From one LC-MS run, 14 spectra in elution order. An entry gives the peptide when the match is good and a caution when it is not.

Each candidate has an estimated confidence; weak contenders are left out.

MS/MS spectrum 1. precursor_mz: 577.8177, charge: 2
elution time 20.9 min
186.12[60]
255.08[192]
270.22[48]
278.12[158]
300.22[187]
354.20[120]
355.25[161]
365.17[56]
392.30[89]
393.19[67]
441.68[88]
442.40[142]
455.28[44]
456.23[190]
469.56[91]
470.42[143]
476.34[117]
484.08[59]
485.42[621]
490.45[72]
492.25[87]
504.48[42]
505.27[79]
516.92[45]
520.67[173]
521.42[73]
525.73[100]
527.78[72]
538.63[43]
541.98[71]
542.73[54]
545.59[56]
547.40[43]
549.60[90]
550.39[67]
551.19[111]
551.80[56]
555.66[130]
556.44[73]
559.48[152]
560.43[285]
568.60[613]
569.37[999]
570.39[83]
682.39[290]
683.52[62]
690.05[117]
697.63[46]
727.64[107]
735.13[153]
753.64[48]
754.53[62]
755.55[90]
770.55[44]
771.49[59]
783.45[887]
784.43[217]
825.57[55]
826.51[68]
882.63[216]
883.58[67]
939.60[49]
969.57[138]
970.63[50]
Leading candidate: NASVTILH(cam)SR
Estimated probability: 70%
Ion assignments: 456.23 [y3], 569.37 [y4], 682.39 [y5], 783.45 [y6], 392.30 [y6++], 882.63 [y7], 441.68 [y7++], 969.57 [y8], 485.42 [y8++], 186.12 [b2], 255.08 [b3-H2O], 354.20 [b4-H2O], 355.25 [b4-NH3], 455.28 [b5-H2O], 568.60 [p-H2O++], 570.39 [y4 13C], 683.52 [y5 13C], 784.43 [y6 13C], 883.58 [y7 13C], 970.63 [y8 13C]

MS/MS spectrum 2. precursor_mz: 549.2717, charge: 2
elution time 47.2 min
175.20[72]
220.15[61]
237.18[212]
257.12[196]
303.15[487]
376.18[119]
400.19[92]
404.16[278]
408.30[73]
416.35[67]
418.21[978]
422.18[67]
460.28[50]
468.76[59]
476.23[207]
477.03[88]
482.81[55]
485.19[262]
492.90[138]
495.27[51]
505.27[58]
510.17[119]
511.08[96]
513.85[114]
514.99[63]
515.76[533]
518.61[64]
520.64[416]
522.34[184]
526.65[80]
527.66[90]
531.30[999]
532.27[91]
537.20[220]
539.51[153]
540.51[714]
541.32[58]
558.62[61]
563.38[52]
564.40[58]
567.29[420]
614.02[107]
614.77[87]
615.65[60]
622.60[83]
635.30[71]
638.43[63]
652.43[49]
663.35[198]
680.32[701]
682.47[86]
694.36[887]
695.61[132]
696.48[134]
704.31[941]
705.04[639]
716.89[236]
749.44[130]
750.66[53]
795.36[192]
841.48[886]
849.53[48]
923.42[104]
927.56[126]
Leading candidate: AGQFYIN(deam)QR
Estimated probability: 98%
Calculated mass: 1096.5302 Da; Error: -1.2 ppm; Explained intensity: 55%; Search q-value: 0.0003; Order taken from the database: none
Ion assignments: 175.20 [y1], 303.15 [y2], 418.21 [y3], 531.30 [y4], 694.36 [y5], 841.48 [y6], 485.19 [y7++], 513.85 [y8++], 257.12 [b3], 404.16 [b4], 567.29 [b5], 680.32 [b6], 795.36 [b7], 923.42 [b8], 400.19 [y3-H2O], 663.35 [b6-NH3], 376.18 [a4], 652.43 [a6], 540.51 [p-H2O++], 532.27 [y4 13C]

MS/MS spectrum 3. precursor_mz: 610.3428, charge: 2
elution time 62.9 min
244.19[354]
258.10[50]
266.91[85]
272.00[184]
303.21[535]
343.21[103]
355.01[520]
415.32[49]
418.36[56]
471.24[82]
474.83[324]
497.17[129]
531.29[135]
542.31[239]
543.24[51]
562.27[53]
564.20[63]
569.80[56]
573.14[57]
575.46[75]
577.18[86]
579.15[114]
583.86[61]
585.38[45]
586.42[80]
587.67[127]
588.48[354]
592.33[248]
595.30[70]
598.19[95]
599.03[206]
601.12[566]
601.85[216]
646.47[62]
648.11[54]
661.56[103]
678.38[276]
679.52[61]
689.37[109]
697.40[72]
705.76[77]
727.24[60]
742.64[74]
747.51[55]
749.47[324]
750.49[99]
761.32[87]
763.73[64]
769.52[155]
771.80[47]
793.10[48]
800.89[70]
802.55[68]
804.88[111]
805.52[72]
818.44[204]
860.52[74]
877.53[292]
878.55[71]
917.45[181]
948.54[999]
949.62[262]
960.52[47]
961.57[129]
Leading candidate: (cam)-TIAQAFLDKR
Estimated probability: 65%
Ion assignments: 303.21 [y2], 418.36 [y3], 531.29 [y4], 678.38 [y5], 749.47 [y6], 877.53 [y7], 948.54 [y8], 474.83 [y8++], 343.21 [b3], 471.24 [b4], 542.31 [b5], 689.37 [b6], 802.55 [b7], 917.45 [b8], 860.52 [y7-NH3], 244.19 [a2], 601.12 [p-H2O++], 543.24 [b5 13C], 679.52 [y5 13C], 750.49 [y6 13C], 878.55 [y7 13C], 949.62 [y8 13C]

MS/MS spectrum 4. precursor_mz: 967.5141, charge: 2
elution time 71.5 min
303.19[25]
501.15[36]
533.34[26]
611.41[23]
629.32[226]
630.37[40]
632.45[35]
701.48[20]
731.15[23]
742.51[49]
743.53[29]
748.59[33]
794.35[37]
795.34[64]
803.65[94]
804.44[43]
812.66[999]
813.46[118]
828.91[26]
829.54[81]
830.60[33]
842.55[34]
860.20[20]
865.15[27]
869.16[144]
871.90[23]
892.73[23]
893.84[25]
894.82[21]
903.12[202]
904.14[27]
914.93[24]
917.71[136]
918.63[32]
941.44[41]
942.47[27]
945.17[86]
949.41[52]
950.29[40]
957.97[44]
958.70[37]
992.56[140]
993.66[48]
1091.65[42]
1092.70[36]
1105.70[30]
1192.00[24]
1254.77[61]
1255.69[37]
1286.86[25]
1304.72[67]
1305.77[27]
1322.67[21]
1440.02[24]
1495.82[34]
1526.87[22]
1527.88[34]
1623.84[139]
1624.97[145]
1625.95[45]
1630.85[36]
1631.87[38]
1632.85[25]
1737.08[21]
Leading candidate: VPIPSGQYVYSLPNDRK as its M+1 isotope
Estimated probability: 99%
Calculated mass: 1932.0105 Da; Explained intensity: 68%; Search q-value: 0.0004; Order taken from the database: S5-Q7, P13-D15, R16-K17
Ion assignments: 303.19 [y2], 629.32 [y5], 742.51 [y6], 829.54 [y7], 992.56 [y8], 1091.65 [y9], 1254.77 [y10], 1526.87 [y13], 1623.84 [y14], 812.66 [y14++], 1737.08 [y15], 869.16 [y15++], 917.71 [y16++], 842.55 [b8], 941.44 [b9], 1304.72 [b12], 1630.85 [b15], 611.41 [y5-H2O], 803.65 [y14-H2O++], 533.34 [b6-H2O], 1286.86 [b12-H2O], 630.37 [y5 13C], 743.53 [y6 13C], 830.60 [y7 13C], 942.47 [b9 13C], 993.66 [y8 13C], 1092.70 [y9 13C], 1255.69 [y10 13C], 1305.77 [b12 13C], 1624.97 [y14 13C], 1631.87 [b15 13C]

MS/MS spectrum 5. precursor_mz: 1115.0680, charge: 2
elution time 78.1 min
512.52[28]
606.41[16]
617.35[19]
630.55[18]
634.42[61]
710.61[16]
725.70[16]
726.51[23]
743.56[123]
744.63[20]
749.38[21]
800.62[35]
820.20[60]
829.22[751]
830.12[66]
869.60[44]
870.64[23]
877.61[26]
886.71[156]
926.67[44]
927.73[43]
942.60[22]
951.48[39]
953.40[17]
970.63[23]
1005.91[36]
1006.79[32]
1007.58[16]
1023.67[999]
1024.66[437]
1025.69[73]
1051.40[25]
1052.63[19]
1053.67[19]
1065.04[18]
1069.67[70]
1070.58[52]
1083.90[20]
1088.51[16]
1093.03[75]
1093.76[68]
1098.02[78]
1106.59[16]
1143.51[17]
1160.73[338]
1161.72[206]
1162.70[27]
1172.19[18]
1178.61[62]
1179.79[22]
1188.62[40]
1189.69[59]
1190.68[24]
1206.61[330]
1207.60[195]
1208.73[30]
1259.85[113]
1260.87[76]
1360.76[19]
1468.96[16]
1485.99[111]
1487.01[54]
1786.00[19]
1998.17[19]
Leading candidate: TNLEN(deam)GNPEVHPGPTLLNVGR
Estimated probability: 95%
Calculated mass: 2228.1186 Da; Error: +1.3 ppm; Explained intensity: 81%; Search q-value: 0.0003; Order taken from the database: T1-E4, P8-E9, P14-V19, G20-R21
Ion assignments: 869.60 [y8], 926.67 [y9], 1023.67 [y10], 512.52 [y10++], 1160.73 [y11], 1259.85 [y12], 1485.99 [y14], 743.56 [y14++], 800.62 [y15++], 829.22 [y16++], 886.71 [y17++], 970.63 [b9], 1069.67 [b10], 1206.61 [b11], 1360.76 [b13], 1998.17 [b19], 820.20 [y16-H2O++], 877.61 [y17-H2O++], 726.51 [b7-H2O], 1188.62 [b11-H2O], 1189.69 [b11-NH3], 1178.61 [a11], 870.64 [y8 13C], 1024.66 [y10 13C], 1070.58 [b10 13C], 1161.72 [y11 13C], 1190.68 [b11-NH3 13C], 1207.60 [b11 13C], 1260.87 [y12 13C], 1487.01 [y14 13C]

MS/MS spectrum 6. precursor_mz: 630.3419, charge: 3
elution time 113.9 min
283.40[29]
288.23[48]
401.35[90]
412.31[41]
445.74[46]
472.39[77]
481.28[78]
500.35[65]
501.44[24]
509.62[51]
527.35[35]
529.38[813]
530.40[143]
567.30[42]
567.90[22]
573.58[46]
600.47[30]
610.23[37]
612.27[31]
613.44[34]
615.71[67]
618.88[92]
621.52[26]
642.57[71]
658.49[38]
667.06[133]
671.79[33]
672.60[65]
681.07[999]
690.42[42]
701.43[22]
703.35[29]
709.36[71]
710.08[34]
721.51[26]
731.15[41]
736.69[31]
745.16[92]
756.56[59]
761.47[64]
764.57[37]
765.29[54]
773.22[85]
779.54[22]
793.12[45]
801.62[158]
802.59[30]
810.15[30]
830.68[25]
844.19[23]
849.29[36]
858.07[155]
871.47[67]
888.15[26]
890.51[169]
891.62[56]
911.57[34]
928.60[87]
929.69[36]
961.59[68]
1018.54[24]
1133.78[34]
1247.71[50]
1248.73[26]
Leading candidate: (cam)-KLLDYAEAGDNIGALLR
Estimated probability: 30%
Runners-up: K(cam)LLDYAEAGDNIGALLR (prob. 30%)
Ion assignments for the first candidate: 288.23 [y2], 401.35 [y3], 472.39 [y4], 529.38 [y5], 642.57 [y6], 756.56 [y7], 871.47 [y8], 928.60 [y9], 500.35 [y10++], 600.47 [y12++], 412.31 [b3], 527.35 [b4], 690.42 [b5], 761.47 [b6], 890.51 [b7], 961.59 [b8], 481.28 [b8++], 1018.54 [b9], 567.30 [b10++], 1247.71 [b11], 681.07 [b12++], 745.16 [b14++], 801.62 [b15++], 858.07 [b16++], 911.57 [y9-NH3], 530.40 [y5 13C], 891.62 [b7 13C], 929.69 [y9 13C], 1248.73 [b11 13C]

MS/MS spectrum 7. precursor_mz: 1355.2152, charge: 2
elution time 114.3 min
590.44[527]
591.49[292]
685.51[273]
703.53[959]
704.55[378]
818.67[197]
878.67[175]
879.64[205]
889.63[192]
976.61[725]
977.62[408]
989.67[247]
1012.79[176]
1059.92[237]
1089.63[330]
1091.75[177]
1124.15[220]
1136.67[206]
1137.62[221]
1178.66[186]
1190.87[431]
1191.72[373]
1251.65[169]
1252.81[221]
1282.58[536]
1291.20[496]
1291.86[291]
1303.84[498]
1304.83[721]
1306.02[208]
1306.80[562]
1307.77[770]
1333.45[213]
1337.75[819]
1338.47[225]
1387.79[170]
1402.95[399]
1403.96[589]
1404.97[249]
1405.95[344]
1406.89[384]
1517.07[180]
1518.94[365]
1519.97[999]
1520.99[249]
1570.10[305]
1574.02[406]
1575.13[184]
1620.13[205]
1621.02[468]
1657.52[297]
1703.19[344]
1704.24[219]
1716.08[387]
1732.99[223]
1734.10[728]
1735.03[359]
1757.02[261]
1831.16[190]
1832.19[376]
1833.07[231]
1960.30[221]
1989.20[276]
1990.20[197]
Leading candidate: KFNSDASKEEGIVLTISADLPFAQK as its M+1 isotope
Estimated probability: 55%
Runners-up: KFNSDASKEEGIVLTISADLPFAQ(deam)K (prob. 30%)
Ion assignments for the first candidate: 590.44 [y5], 703.53 [y6], 818.67 [y7], 889.63 [y8], 976.61 [y9], 1089.63 [y10], 1190.87 [y11], 1303.84 [y12], 1402.95 [y13], 1831.16 [y17], 878.67 [b8], 1136.67 [b10], 1306.80 [b12], 1405.95 [b13], 1518.94 [b14], 1732.99 [b16], 685.51 [y6-H2O], 989.67 [b9-H2O], 1387.79 [b13-H2O], 1989.20 [b19-NH3], 704.55 [y6 13C], 977.62 [y9 13C], 1191.72 [y11 13C], 1990.20 [b19-NH3 13C]

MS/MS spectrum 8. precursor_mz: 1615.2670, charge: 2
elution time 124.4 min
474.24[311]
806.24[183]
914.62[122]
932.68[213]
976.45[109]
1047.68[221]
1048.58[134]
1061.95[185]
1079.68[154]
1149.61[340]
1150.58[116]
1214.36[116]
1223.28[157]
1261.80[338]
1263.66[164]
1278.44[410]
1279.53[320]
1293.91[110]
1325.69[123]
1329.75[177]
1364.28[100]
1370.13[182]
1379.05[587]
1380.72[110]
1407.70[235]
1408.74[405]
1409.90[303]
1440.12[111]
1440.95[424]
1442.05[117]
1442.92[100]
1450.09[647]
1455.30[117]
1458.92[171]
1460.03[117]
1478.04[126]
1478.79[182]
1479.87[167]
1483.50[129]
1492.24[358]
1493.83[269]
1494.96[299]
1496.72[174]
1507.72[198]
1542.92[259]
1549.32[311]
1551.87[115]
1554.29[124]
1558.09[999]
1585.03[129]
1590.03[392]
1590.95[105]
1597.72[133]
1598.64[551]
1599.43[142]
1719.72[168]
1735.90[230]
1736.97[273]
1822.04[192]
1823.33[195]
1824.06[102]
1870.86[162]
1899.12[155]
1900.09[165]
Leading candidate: DTDRDN(deam)FLTAEEAKEYGLIDEVMVPETK
Estimated probability: 85%
Calculated mass: 3228.5020 Da; Error: +5.4 ppm; Explained intensity: 46%; Order taken from the database: T2-D3, R4-T9, A10-E11, A13-E15, Y16-I19, V22-V24, P25-K28
Ion assignments: 474.24 [y4], 932.68 [y8], 1047.68 [y9], 1493.83 [y13], 1822.04 [y16], 976.45 [y17++], 1450.09 [y25++], 1558.09 [y27++], 1079.68 [b9], 1408.74 [b12], 1736.97 [b15], 1149.61 [b20++], 1214.36 [b21++], 1379.05 [b24++], 914.62 [y8-H2O], 1440.95 [y25-H2O++], 1261.80 [b11-H2O], 1719.72 [b15-NH3], 1380.72 [a12], 1048.58 [y9 13C], 1409.90 [b12 13C], 1494.96 [y13 13C]

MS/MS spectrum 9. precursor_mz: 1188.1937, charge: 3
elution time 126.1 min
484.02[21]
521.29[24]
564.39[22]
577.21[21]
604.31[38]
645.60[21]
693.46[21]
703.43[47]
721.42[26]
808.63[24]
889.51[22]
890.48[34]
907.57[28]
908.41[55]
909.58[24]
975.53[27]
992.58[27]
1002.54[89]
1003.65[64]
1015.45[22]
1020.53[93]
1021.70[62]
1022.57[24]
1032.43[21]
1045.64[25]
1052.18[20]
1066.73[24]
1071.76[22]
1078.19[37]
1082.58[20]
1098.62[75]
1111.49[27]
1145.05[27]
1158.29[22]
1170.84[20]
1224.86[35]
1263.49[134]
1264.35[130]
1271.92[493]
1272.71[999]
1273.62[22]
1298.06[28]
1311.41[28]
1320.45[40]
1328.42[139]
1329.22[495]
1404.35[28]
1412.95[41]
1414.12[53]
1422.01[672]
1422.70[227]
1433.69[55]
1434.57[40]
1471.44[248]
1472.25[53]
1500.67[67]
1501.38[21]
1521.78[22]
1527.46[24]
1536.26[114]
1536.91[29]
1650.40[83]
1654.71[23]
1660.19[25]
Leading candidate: TYDLEVWLPSYNDYKEISSC(cam)SN(deam)C(cam)TDFQAR
Estimated probability: 35%
Runners-up: TYDIEVWLPSYNDYKEISSC(cam)SN(deam)C(cam)TDFQAR (prob. 35%); TYDLEVWLPSYN(deam)DYKEISSC(cam)SNC(cam)TDFQAR (prob. 5%)
Ion assignments for the first candidate: 521.29 [y4], 1433.69 [y12], 1098.62 [y18++], 1271.92 [y21++], 1422.01 [y23++], 1471.44 [y24++], 721.42 [b6], 907.57 [b7], 1020.53 [b8], 1521.78 [b25++], 604.31 [b5-H2O], 703.43 [b6-H2O], 1002.54 [b8-H2O], 1263.49 [y21-NH3++ or y21-H2O++], 1328.42 [y11-H2O or y22++], 1003.65 [b8-H2O 13C], 1021.70 [b8 13C], 1434.57 [y12 13C]

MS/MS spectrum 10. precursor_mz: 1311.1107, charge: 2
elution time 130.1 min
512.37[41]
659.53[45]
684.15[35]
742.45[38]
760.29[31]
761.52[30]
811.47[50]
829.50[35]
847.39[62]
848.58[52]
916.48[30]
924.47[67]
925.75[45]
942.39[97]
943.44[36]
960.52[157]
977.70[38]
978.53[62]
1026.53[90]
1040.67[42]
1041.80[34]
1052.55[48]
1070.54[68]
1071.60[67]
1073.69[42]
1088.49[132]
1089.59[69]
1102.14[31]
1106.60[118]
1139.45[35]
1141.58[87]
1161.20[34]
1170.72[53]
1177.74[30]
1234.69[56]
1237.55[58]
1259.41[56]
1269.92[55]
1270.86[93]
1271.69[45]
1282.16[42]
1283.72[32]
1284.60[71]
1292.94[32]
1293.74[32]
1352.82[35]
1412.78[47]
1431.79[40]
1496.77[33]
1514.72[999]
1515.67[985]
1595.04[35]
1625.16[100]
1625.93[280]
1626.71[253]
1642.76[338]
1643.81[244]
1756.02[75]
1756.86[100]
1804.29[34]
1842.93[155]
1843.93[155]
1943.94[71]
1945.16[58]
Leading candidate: EIGTFETSIQPFEDC(cam)C(cam)TIFTPK as its M+1 isotope
Estimated probability: 90%
Calculated mass: 2619.1873 Da; Explained intensity: 57%; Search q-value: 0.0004; Order taken from the database: E1-G3, T4-E6, S8-I9, P11-E13, C15-K22
Ion assignments: 1026.53 [y8], 1141.58 [y9], 1514.72 [y12], 1642.76 [y13], 1842.93 [y15], 1943.94 [y16], 1161.20 [y19++], 978.53 [b9], 1106.60 [b10], 1496.77 [y12-H2O], 760.29 [b7-H2O], 847.39 [b8-H2O], 960.52 [b9-H2O], 1088.49 [b10-H2O], 1515.67 [y12 13C], 1643.81 [y13 13C], 1843.93 [y15 13C]

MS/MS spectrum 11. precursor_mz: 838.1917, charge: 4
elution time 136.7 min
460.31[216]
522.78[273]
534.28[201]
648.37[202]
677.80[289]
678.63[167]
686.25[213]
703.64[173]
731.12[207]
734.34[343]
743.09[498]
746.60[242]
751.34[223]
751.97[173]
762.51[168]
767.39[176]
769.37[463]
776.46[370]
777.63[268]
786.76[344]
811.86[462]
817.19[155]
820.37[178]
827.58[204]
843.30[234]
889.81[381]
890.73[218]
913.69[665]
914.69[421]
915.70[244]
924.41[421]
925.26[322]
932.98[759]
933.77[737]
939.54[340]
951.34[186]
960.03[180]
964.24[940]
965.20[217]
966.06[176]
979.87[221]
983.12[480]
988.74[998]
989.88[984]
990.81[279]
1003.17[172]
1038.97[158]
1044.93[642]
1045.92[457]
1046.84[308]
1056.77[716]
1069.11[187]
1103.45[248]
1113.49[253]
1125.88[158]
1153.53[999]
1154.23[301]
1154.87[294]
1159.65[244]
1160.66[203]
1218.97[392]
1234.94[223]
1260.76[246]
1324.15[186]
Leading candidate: FDRDNKPGITNLISIYAGLTDMPIKDIEAK as its M+1 isotope
Estimated probability: 50%
Runners-up: FDRDNKPGITN(deam)LISIYAGLTDMPIKDIEAK (prob. 45%)
Ion assignments for the first candidate: 460.31 [y4], 703.64 [y6], 913.69 [y8], 1159.65 [y10], 1260.76 [y11], 889.81 [y16++], 932.98 [y17++], 1103.45 [y20++], 939.54 [y26+++], 534.28 [b4], 648.37 [b5], 776.46 [b6], 743.09 [b13++], 786.76 [b14++], 843.30 [b15++], 960.03 [b17++], 988.74 [b18++], 731.12 [b20+++], 769.37 [b21+++], 1218.97 [b22++], 1324.15 [b24++], 964.24 [b26+++], 951.34 [b17-H2O++], 979.87 [b18-H2O++], 1153.53 [b21++ or y21++], 914.69 [y8 13C], 1160.66 [y10 13C]

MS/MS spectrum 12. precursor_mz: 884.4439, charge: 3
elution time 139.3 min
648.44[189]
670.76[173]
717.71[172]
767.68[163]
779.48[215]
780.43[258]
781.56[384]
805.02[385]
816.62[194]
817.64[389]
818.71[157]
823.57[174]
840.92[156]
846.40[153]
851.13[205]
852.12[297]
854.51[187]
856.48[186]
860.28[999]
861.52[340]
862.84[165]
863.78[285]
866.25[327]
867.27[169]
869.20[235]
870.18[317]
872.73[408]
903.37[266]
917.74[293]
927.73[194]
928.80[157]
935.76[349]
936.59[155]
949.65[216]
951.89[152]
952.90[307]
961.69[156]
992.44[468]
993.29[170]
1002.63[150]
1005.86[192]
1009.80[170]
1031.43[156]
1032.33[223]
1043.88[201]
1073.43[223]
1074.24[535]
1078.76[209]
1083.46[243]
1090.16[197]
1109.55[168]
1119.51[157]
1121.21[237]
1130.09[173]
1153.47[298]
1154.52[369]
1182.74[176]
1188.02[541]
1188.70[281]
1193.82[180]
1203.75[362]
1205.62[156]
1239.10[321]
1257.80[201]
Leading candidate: YLDLYLVHWPGTN(deam)EAVMVDTWK
Estimated probability: 50%
Runners-up: YLDLYLVHWPGTNEAVMVDTWK as its M+1 isotope (prob. 40%)
Ion assignments for the first candidate: 779.48 [y6], 949.65 [y8], 817.64 [y14++], 935.76 [y16++], 992.44 [y17++], 1074.24 [y18++], 1188.02 [y20++], 781.56 [b6], 1203.75 [b9], 852.12 [b14++], 1002.63 [b17++], 1109.55 [b19++]

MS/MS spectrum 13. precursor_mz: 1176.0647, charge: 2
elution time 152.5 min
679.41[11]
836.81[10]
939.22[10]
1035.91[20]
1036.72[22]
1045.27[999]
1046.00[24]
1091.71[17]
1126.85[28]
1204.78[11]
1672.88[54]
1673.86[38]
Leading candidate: VYPN(deam)GFPEELIQQIEEMTGR
Estimated probability: 85%
Calculated mass: 2350.1151 Da; Error: -0.1 ppm; Explained intensity: 92%; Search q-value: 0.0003; Order taken from the database: P3-F6, P7-I11, Q12-R20
Ion assignments: 1091.71 [y9], 1672.88 [y14], 1045.27 [y18++], 1126.85 [y19++], 679.41 [b6], 1673.86 [y14 13C]

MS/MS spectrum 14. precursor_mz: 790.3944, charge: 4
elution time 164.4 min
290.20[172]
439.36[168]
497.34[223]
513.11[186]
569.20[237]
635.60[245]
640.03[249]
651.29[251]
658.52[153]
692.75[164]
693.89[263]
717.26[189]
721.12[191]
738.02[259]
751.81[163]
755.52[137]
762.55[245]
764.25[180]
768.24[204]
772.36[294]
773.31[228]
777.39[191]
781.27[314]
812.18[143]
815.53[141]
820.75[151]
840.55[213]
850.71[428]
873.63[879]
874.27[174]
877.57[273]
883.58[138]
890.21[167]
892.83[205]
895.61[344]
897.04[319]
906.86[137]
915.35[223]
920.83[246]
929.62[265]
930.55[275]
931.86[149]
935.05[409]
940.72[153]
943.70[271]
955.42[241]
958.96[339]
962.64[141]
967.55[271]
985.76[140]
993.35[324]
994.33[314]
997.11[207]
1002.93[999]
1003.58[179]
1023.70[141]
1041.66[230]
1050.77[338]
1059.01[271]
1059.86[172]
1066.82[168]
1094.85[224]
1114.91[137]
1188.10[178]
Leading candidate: no reliable match

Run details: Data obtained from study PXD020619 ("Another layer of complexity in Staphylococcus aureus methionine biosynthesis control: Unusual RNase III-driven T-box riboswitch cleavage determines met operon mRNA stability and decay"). Species: Staphylococcus aureus subsp. aureus str. Newman. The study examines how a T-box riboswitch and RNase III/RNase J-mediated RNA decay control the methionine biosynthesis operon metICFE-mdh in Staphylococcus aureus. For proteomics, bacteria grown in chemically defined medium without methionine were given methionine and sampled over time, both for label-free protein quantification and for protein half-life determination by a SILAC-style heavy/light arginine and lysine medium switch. Experimental condition: strain: Newman; material: cells; medium: chemically defined medium without methionine; treatment: methionine addition after methionine deprivation; dose: 10 mM methionine; time: 240 min after methionine addition; method: Orbitrap Elite, label-free. Protein digestion was performed with trypsin. These are CID spectra. MS2 resolution: low (0.5 m/z tolerance).